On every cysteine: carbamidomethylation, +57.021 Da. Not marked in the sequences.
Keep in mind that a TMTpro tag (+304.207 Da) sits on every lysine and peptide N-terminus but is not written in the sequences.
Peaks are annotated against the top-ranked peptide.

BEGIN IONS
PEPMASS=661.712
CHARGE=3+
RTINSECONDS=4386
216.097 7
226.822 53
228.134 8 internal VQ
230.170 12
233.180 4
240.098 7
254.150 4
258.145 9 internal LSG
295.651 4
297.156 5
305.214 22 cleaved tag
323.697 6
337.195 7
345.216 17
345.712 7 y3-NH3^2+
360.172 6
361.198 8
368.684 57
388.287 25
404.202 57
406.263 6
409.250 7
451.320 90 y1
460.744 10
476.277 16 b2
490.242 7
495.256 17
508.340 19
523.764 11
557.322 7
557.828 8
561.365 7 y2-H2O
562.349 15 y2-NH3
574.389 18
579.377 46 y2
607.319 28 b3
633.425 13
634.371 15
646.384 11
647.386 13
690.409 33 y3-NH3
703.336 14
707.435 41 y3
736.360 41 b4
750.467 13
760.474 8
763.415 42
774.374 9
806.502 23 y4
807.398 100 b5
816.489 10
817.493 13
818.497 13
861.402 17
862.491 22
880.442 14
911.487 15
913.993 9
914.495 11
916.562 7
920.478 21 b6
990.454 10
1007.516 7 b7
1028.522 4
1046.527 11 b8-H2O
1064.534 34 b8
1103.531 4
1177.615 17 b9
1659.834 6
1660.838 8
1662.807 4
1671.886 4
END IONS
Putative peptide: GNMEALSGLVQQK - near certain, 99%
Modified residues: only the fixed ones | Molecular formula: C73[13C]14H149N19[15N]4O26S | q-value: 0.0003 | Source protein: UPF0337 protein Bd3330 (Bd3330, Q6MI44) | Residues: 34-46 | Protein's organism: Bdellovibrio bacteriovorus | Observed mass: 1982.114 Da | Order taken from the database: G1-N2

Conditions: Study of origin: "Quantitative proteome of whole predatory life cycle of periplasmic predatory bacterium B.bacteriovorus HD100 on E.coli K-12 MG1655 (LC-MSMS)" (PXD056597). Source species: Bdellovibrio bacteriovorus HD100. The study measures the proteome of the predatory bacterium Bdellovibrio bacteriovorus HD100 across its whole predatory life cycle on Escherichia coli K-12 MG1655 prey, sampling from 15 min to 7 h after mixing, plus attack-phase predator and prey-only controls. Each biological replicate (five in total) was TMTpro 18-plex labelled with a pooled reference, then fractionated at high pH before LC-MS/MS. Conditions of this sample: strain: HD100 and K-12 MG1655; material: cell pellet; genotype: wild type; medium: Ca/HEPES buffer. Digested with trypsin. Measurements were performed with Orbitrap Fusion Lumos as the instrument.